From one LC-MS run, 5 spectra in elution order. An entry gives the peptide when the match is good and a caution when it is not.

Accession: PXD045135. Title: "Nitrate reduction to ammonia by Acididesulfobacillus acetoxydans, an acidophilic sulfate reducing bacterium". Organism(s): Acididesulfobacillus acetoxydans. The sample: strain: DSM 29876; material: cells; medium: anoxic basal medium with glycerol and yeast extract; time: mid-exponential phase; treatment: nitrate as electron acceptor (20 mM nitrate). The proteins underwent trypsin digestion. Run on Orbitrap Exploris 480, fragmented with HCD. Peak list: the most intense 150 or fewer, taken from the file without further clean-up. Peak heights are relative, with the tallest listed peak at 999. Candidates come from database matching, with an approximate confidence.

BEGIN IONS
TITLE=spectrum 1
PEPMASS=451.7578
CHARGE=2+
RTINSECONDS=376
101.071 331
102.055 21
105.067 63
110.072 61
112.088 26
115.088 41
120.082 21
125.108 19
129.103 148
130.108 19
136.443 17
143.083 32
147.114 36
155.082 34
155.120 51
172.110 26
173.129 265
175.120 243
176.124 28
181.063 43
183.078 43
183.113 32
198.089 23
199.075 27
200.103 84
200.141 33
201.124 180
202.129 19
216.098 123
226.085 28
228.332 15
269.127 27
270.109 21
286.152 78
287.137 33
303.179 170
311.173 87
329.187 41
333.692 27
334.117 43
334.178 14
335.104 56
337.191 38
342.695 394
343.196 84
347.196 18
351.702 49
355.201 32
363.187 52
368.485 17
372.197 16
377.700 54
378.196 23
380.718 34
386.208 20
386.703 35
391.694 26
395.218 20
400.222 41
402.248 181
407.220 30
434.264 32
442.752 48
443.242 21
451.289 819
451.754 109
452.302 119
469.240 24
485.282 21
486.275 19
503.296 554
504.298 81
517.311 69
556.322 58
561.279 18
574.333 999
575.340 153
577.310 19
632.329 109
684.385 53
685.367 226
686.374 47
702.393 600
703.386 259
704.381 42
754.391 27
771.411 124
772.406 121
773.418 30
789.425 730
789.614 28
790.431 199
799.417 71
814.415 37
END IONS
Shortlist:
#1 LSQATVQR (confident, 99%)
Modified residues: none
Error: +3.2 ppm
Bond coverage: 7 of 7
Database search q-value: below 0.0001
Source protein: Periplasmic binding protein domain (DEACI_2058, A0A8S0WFV9)
Observed mass: 901.501 Da
Peak assignments: 101.071 = imm. Q; 112.088 = imm. R-NH3; 172.110 = internal-QA-CO; 173.129 = a2; 175.120 = y1; 176.124 = y1 iso1; 183.113 = b2-H2O; 198.089 = internal-SQ-H2O; 200.103 = internal-QA; 201.124 = b2; 202.129 = b2 iso1; 216.098 = internal-SQ; 269.127 = internal-SQA-H2O; 286.152 = y2-NH3; 287.137 = internal-SQA; 303.179 = y2; 311.173 = b3-H2O; 329.187 = b3; 342.695 = y6-H2O^2+; 343.196 = y6-H2O^2+ iso1; 351.702 = y6^2+; 386.208 = y7-H2O^2+; 386.703 = y7-NH3^2+; 395.218 = y7^2+; 400.222 = b4; 402.248 = y3; 442.752 = precursor-H2O^2+; 443.242 = precursor-NH3^2+; 485.282 = y4-H2O; 503.296 = y4; 504.298 = y4 iso1; 556.322 = y5-H2O; 574.333 = y5; 575.340 = y5 iso1; 684.385 = y6-H2O; 685.367 = y6-NH3; 686.374 = y6-NH3 iso1; 702.393 = y6; 771.411 = y7-H2O; 789.425 = y7; 790.431 = y7 iso1

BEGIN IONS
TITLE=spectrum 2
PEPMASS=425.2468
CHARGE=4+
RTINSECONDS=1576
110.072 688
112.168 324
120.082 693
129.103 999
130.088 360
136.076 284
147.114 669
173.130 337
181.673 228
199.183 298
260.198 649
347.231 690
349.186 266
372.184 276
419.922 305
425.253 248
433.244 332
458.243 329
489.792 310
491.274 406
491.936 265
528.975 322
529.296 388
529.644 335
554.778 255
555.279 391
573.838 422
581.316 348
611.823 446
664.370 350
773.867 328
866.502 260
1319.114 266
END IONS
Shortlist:
#1 KKYGEDKFEIISLK (likely, 80%)
#2 LLNEHILPHLEELK (unlikely, 5%)
Observed mass: 1696.958 Da
Peak assignments under the best match: 120.082 = imm. F; 129.103 = b2^2+; 130.088 = y1-NH3; 136.076 = imm. Y; 147.114 = y1; 260.198 = y2; 347.231 = y3; 349.186 = internal-KYG; 554.778 = b9-NH3^2+

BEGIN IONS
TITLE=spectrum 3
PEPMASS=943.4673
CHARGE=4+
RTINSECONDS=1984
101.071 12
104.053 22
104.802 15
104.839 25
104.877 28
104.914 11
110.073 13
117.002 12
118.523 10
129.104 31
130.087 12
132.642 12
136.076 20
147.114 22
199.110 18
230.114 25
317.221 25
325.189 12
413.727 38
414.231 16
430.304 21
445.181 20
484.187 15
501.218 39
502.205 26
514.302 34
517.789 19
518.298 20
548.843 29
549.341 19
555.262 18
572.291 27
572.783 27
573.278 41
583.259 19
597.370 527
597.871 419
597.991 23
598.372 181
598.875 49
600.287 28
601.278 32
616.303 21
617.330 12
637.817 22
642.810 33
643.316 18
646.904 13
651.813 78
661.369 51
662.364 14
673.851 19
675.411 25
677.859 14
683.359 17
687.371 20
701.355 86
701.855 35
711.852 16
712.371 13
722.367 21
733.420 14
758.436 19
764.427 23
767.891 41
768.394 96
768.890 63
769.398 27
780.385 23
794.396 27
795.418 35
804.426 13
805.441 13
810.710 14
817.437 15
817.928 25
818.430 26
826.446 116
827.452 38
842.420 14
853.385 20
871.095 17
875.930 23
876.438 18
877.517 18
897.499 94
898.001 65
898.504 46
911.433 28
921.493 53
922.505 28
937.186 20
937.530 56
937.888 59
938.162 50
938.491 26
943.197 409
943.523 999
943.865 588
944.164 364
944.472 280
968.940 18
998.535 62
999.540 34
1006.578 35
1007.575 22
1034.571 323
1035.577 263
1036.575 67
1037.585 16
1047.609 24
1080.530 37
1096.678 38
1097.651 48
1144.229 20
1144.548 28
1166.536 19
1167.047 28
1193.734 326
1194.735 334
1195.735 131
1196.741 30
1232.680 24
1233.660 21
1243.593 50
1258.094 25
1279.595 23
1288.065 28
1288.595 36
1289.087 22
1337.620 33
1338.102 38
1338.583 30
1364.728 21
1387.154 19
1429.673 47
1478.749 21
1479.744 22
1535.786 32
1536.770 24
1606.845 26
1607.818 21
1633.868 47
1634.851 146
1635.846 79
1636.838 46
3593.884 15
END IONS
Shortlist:
#1 AGTLTQTLM(+15.99)GEAEHSADRLSMDENVVTAPSQPQAAK (possible, 40%)
#2 AGTLTQTLMGEAEHSADRLSM(+15.99)DENVVTAPSQPQAAK (unlikely, 20%)
#3 something else (possible, 40%)
Observed mass: 3769.840 Da
Peak assignments under the best match: 101.071 = a2; 104.053 = imm. M; 110.073 = imm. H; 129.104 = y1-H2O; 130.087 = y1-NH3; 147.114 = y1; 230.114 = b3; 325.189 = b4-H2O; 413.727 = y8^2+; 414.231 = y8^2+ iso1; 514.302 = y5; 712.371 = y7-NH3; 826.446 = y8; 827.452 = y8 iso1; 998.535 = y10; 999.540 = y10 iso1; 1166.536 = b22^2+; 1167.047 = b22^2+ iso1; 1288.065 = b24^2+; 1337.620 = b25^2+; 1387.154 = b26^2+; 1536.770 = y15-H2O
Probably co-isolated: YVRLEPYIPTMNGVPPLKAQEIGLK (3+, m/z 942.86): 317.221 = y3; 430.304 = y4; 661.369 = b5; 921.493 = b7; 1034.571 = b8; 1096.678 = y10; 1193.734 = y11; 1232.680 = b10

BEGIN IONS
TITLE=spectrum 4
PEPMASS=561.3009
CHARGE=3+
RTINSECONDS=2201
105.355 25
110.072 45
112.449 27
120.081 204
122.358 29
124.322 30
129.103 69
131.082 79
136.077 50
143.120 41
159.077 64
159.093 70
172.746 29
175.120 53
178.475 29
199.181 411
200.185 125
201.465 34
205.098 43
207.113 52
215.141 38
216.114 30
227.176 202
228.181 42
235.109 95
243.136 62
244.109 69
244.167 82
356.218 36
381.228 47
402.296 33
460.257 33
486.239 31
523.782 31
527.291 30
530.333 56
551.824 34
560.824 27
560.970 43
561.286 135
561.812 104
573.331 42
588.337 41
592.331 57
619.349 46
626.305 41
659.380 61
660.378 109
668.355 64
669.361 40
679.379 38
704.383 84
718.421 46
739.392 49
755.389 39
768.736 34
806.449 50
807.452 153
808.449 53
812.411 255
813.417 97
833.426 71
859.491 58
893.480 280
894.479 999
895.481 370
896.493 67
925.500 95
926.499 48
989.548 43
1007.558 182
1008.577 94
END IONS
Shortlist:
#1 GTGWLEILGSGMVHPK (probable, 90%)
Modified residues: none
Error: +9.0 ppm
Bond coverage: 7 of 15
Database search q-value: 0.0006
Source protein: Phenylalanine--tRNA ligase alpha subunit (pheS, A0A8S0WVZ3)
Observed mass: 1680.881 Da
Peak assignments: 110.072 = imm. H; 129.103 = y1-H2O; 131.082 = a2; 159.077 = b2; 159.093 = imm. W; 244.167 = y2; 381.228 = y3; 626.305 = b6-H2O; 668.355 = y6; 669.361 = y6 iso1; 739.392 = b7-H2O; 755.389 = y7; 812.411 = y8; 813.417 = y8 iso1; 925.500 = y9; 926.499 = y9 iso1
Probably co-isolated: ILSFEEILR (2+, m/z 560.33): 175.120 = y1; 227.176 = b2; 530.333 = y4; 659.380 = y5; 806.449 = y6; 893.480 = y7

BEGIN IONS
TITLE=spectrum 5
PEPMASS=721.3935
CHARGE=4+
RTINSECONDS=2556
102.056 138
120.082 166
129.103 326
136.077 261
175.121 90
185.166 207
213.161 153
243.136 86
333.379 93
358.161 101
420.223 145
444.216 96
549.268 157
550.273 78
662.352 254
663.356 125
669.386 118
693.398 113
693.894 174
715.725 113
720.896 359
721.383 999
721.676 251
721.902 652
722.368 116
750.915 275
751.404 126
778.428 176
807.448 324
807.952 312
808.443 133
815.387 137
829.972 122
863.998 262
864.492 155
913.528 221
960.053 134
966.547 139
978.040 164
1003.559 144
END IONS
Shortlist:
#1 LQQMAQDLEVLLDEGEAGRIDLGKLK (probable, 90%)
Modified residues: none
Error: +8.0 ppm
Bond coverage: 7 of 25
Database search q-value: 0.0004
Source protein: Selenate reductase, YgfK subunit (DEACI_0297, A0A8S0Y4I8)
Observed mass: 2881.545 Da
Peak assignments: 102.056 = imm. E; 129.103 = y1-H2O; 358.161 = internal-DLE; 693.398 = y13^2+; 693.894 = y13^2+ iso1; 750.915 = y14^2+; 807.448 = y15^2+; 807.952 = y15^2+ iso1; 815.387 = b7; 863.998 = y16^2+; 864.492 = y16^2+ iso1; 913.528 = y17^2+; 978.040 = y18^2+